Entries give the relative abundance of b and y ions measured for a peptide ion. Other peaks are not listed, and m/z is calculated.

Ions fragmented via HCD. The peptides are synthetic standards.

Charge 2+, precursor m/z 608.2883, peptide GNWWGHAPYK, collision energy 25
```
147.113  25 [y1]
172.072  18 [b2]
310.176  11 [y2]
358.151  46 [b3]
407.229  66 [y3]
429.716  7 [y7^2]
453.704  1 [b8^2]
478.266  36 [y4]
522.756  88 [y8^2]
535.236  4 [b9^2]
544.230  7 [b4]
579.778  12 [y9^2]
601.252  4 [b5]
615.325  18 [y5]
672.346  100 [y6]
738.311  18 [b6]
809.348  39 [b7]
858.426  85 [y7]
906.401  3 [b8]
1044.505  19 [y8]
1069.464  19 [b9]
```

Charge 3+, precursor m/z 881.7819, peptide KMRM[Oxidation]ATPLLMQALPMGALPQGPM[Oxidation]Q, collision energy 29
```
147.076  45 [y1]
294.112  9 [y2]
391.165  38 [y3]
448.186  38 [y4]
473.254  6 [b8^2]
529.796  18 [b9^2]
595.316  7 [b10^2]
659.346  25 [b11^2]
673.297  100 [y6]
694.864  57 [b12^2]
751.406  54 [b13^2]
786.381  7 [y7]
857.419  15 [y8]
865.453  11 [b15^2]
929.482  24 [b17^2]
986.024  28 [b18^2]
1098.580  8 [b20^2]
1127.091  11 [b21^2]
1142.533  40 [y11]
1249.135  7 [b23^2]
1388.721  7 [b12]
1501.805  22 [b13]
```

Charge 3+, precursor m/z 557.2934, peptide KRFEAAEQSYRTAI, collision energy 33
```
132.102  17 [y1]
203.139  3 [y2]
281.161  4 [b4^2]
285.203  3 [b2]
304.187  1 [y3]
312.179  1 [y5^2]
316.679  16 [b5^2]
352.198  21 [b6^2]
355.695  1 [y6^2]
416.719  18 [b7^2]
419.725  1 [y7^2]
432.272  2 [b3]
460.288  13 [y4]
480.749  10 [b8^2]
484.246  3 [y8^2]
524.265  3 [b9^2]
561.314  17 [b4]
623.351  35 [y5]
632.352  30 [b5]
683.847  6 [b11^2]
703.389  37 [b6]
710.383  100 [y6]
734.371  6 [b12^2]
769.889  14 [b13^2]
771.389  2 [y13^2]
832.431  30 [b7]
838.442  50 [y7]
960.490  2 [b8]
967.484  13 [y8]
1038.521  2 [y9]
```

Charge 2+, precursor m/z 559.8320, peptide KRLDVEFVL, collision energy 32
```
132.102  17 [y1]
231.170  21 [y2]
257.161  1 [b4^2]
285.203  2 [b2]
306.695  4 [b5^2]
371.216  13 [b6^2]
378.239  1 [y3]
398.287  1 [b3]
444.751  53 [b7^2]
494.285  13 [b8^2]
513.314  15 [b4]
612.383  14 [b5]
741.425  64 [b6]
888.494  100 [b7]
987.562  18 [b8]
990.562  1 [y8]
```

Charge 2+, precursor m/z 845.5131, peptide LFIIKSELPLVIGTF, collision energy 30
```
166.086  99 [y1]
261.160  100 [b2]
267.134  32 [y2]
374.244  48 [b3]
437.239  26 [y4]
521.321  88 [b9^2]
831.497  48 [b7]
944.582  85 [b8]
1154.718  89 [b10]
1253.787  87 [b11]
1366.871  29 [b12]
```

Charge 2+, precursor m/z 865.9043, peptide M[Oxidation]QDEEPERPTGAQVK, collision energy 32
```
147.113  30 [y1]
246.181  43 [y2]
276.101  43 [b2]
374.240  10 [y3]
391.128  32 [b3]
502.298  13 [y5]
520.171  22 [b4]
541.801  12 [y10^2]
606.323  8 [y11^2]
649.213  24 [b5]
670.844  25 [y12^2]
679.288  11 [b12^2]
700.399  22 [y7]
728.357  18 [y13^2]
743.317  24 [b13^2]
792.387  14 [y14^2]
856.500  16 [y8]
1031.410  12 [b8]
1082.595  100 [y10]
1211.638  28 [y11]
1340.680  17 [y12]
1357.569  17 [b12]
1455.707  28 [y13]
1485.627  17 [b13]
1584.696  8 [b14]
```

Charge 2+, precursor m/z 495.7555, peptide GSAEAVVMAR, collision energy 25
```
145.061  7 [b2]
175.119  5 [y1]
216.098  6 [b3]
246.156  10 [y2]
288.170  1 [y5^2]
323.689  1 [y6^2]
345.140  17 [b4]
377.197  32 [y3]
388.210  2 [y7^2]
416.178  16 [b5]
423.729  5 [y8^2]
467.245  1 [y9^2]
476.265  90 [y4]
515.246  12 [b6]
575.333  77 [y5]
614.314  4 [b7]
646.370  100 [y6]
745.355  1 [b8]
775.413  39 [y7]
816.392  1 [b9]
846.450  14 [y8]
```

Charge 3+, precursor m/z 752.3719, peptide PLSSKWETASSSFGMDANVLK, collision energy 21
```
147.113  11 [y1]
211.144  14 [b2]
260.197  14 [y2]
359.265  3 [y3]
385.208  3 [b4]
465.240  3 [b8^2]
473.308  5 [y4]
497.755  11 [y9^2]
500.759  14 [b9^2]
541.271  4 [y10^2]
544.275  7 [b10^2]
544.345  5 [y5]
584.787  4 [y11^2]
587.791  15 [b11^2]
628.303  8 [y12^2]
631.307  33 [b12^2]
659.372  19 [y6]
699.382  3 [b6]
704.841  24 [b13^2]
714.345  9 [y14^2]
733.352  44 [b14^2]
790.413  20 [y7]
798.872  7 [b15^2]
828.425  4 [b7]
847.434  100 [y8]
856.385  7 [b16^2]
871.906  5 [y16^2]
891.904  5 [b17^2]
948.925  7 [b18^2]
994.503  41 [y9]
998.459  12 [b19^2]
1000.510  11 [b9]
1022.986  31 [y19^2]
1055.001  6 [b20^2]
1079.528  4 [y20^2]
1081.535  19 [y10]
1087.542  3 [b10]
1168.567  12 [y11]
1174.574  5 [b11]
1255.599  8 [y12]
1261.606  6 [b12]
```

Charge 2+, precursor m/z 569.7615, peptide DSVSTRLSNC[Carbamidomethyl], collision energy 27
```
179.048  41 [y1]
203.066  26 [b2]
293.091  18 [y2]
302.135  10 [b3]
380.123  7 [y3]
380.203  1 [b7^2]
389.167  6 [b4]
419.198  2 [y7^2]
423.719  1 [b8^2]
468.732  12 [y8^2]
480.741  2 [b9^2]
493.208  4 [y4]
512.248  1 [y9^2]
646.315  10 [b6]
649.309  9 [y5]
750.356  21 [y6]
759.400  13 [b7]
837.388  100 [y7]
846.432  17 [b8]
936.457  14 [y8]
960.474  18 [b9]
```

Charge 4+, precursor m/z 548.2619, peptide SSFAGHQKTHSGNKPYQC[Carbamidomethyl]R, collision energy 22
```
175.071  23 [b2]
322.140  13 [b3]
362.166  26 [y5^2]
393.177  10 [b4]
416.196  5 [y10^3]
449.879  11 [y11^3]
472.733  5 [b9^2]
489.908  7 [b14^3]
511.745  5 [y8^2]
522.259  9 [b15^3]
535.263  16 [y13^3]
541.262  36 [b10^2]
555.261  27 [y9^2]
580.950  25 [y14^3]
599.957  80 [y15^3]
623.636  79 [y16^3]
623.791  13 [y10^2]
672.659  100 [y17^3]
674.315  8 [y11^2]
701.669  6 [y18^3]
723.324  6 [y5]
734.358  11 [b14^2]
```

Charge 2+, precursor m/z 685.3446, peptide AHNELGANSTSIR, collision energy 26
```
175.119  5 [y1]
209.103  83 [b2]
323.146  16 [b3]
375.235  3 [y3]
452.189  27 [b4]
565.273  28 [b5]
622.294  8 [b6]
649.826  32 [y12^2]
748.395  9 [y7]
805.416  56 [y8]
807.374  5 [b8]
918.500  33 [y9]
1047.543  22 [y10]
1161.586  100 [y11]
```

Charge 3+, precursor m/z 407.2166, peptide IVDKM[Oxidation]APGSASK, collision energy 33
```
147.113  17 [y1]
213.160  10 [b2]
234.145  28 [y2]
273.648  17 [y6^2]
302.162  2 [b5^2]
305.182  12 [y3]
392.214  13 [y4]
446.731  19 [y9^2]
449.235  32 [y5]
456.282  3 [b4]
504.245  19 [y10^2]
546.288  100 [y6]
553.779  12 [y11^2]
603.317  3 [b5]
617.325  50 [y7]
674.354  5 [b6]
764.361  23 [y8]
892.456  3 [y9]
```